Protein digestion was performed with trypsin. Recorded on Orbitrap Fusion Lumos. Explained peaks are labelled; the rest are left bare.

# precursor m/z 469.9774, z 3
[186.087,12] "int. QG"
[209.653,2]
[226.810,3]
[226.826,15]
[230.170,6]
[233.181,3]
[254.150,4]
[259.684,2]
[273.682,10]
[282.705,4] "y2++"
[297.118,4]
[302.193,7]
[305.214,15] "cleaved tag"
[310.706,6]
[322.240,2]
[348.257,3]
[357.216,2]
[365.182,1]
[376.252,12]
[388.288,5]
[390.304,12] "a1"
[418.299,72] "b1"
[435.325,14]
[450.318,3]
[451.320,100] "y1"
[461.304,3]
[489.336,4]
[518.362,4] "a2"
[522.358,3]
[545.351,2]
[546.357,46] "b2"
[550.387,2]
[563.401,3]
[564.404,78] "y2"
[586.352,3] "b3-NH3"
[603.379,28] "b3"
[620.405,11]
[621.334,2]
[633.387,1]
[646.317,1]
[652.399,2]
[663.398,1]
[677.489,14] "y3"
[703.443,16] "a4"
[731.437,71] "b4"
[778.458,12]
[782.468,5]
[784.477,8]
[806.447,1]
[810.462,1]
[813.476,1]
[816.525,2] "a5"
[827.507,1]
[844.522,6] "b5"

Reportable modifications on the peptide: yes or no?
Yes, specifically a TMTpro tag on the N-terminus and a TMTpro tag on K7.

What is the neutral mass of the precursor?
It is 1406.910 Da, since (m/z − 1.00728) × 3 gives that value.

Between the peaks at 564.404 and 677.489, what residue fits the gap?
They sit 113.085 apart, and that matches leucine or isoleucine (L/I) (residue mass 113.084).

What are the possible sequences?
[TMTpro]-LQGQILK[TMTpro] - confident